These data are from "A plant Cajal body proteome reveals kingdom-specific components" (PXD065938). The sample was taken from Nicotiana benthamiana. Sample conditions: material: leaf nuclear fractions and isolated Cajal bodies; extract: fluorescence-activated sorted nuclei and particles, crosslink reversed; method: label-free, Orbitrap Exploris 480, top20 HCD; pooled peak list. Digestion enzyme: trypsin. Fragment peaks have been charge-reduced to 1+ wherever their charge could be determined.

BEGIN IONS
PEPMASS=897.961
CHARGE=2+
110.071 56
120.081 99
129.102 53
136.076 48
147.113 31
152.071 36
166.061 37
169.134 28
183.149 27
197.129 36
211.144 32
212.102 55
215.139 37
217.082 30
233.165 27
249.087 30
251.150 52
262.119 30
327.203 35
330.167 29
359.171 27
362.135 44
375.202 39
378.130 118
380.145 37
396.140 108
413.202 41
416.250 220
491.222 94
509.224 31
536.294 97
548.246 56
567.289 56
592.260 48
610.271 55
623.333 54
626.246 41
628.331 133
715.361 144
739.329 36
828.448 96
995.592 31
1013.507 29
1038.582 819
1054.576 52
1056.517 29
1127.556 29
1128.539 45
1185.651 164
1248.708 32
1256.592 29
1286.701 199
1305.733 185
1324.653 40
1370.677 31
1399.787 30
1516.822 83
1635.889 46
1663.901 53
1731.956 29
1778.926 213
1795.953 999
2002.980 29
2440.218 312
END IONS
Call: unassigned